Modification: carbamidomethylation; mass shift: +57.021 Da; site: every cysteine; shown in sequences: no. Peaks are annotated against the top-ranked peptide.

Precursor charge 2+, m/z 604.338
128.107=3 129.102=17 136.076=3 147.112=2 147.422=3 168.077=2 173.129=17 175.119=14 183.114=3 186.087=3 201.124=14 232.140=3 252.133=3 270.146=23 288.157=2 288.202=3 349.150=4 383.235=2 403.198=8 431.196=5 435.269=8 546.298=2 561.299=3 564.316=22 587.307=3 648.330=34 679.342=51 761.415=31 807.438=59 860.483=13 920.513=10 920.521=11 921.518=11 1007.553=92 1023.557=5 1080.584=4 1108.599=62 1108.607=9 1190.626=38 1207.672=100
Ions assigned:
y(1) 175.12
y(2) 288.20
y(3) 435.27
y(4) 564.32
y(5) 679.34
y(6) 807.44
y(7) 920.52
y(8) 1007.55
y(9) 1108.60
b(2) 201.12
b(3) 288.16
y(4)-H2O 546.30
b(2)-H2O 183.11
b(3)-H2O 270.15
b(4)-H2O 383.24
a(2) 173.13
parent 1207.67
y(7) isotope 921.52
Candidates:
* VTSLKDEFIR	99%
Modified residues: none
Monoisotopic mass: 1206.6608 Da
Intensity explained: 71%
Bond coverage: 9 of 9
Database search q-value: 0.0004
Source protein: Uncharacterized protein LOC113494674 (LOC113494674, A0A7E5VKN5)
Specificity: one end was not made by the enzyme
Order not fixed by the main ion series: none

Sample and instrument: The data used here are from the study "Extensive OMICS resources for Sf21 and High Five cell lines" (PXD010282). The study covers Spodoptera frugiperda and Trichoplusia ni. The sample: strain: High Five; material: cells; extract: tryptic peptides, high pH reversed-phase prefractionated; method: MaxQuant Andromeda peak list, HCD FTMS. enzyme=trypsin. Fragment peaks have been charge-reduced to 1+ wherever their charge could be determined.